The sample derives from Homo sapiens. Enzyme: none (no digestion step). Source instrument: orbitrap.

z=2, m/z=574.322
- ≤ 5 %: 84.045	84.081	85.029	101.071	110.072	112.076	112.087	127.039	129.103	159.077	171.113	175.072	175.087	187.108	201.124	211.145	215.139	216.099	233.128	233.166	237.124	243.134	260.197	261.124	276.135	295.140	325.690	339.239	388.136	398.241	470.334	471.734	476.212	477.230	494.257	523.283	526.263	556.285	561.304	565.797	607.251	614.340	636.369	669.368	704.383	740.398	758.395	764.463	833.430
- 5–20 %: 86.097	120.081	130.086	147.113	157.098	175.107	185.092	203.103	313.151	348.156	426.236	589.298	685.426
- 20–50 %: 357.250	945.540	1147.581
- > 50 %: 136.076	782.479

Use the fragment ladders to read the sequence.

The precursor at m/z 574.322, charge 2+, has a neutral mass of 1146.629 Da.

Starting from water plus a proton (19.018), the y series reads from the C-terminus:
y1 147.113: +128.095 = K
y2 260.197: +113.084 = L/I
y3 357.250: +97.053 = P
y4 470.334: +113.084 = L/I
y6 685.426: +215.092 = tentatively N + T, or Q + S, order unknown
y7 782.479: +97.053 = P
y8 945.540: +163.061 = Y
Delta mass, final y ion to intact peptide (MH+): 202.10 = tentatively A + M, or C + V, or T + T, order unknown

These singly charged ions give only part of the sequence: {202.10}YP{215.092}LPLK. Read L as L or I.

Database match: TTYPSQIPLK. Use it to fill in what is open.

202.10: TT, 202.095 by calculation
215.092: SQ, 215.091 by calculation
The whole peptide comes to 1146.628 Da, against 1146.629 measured.

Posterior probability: 0.99
Explained peaks: 84.05 [imm(Q-NH3)]; 84.08 [imm(K-NH3)]; 86.10 [imm(L/I)]; 101.07 [imm(Q)]; 129.10 [y1-H2O]; 130.09 [y1-NH3]; 136.08 [imm(Y)]; 147.11 [y1]; 175.11 [a2]; 185.09 [b2-H2O]; 203.10 [b2]; 211.15 [internal IP]; 216.10 [internal SQ]; 233.13 [internal YP-CO]; 260.20 [y2]; 261.12 [internal YP]; 295.14 [internal PSQ-H2O]; 313.15 [internal PSQ]; 339.24 [y3-H2O]; 348.16 [b3-H2O]; 357.25 [y3]; 426.24 [internal PSQI]; 470.33 [y4]; 476.21 [internal YPSQ]; 636.37 [internal PSQIPL]; 685.43 [y6]; 764.46 [y7-H2O]; 782.48 [y7]; 945.54 [y8]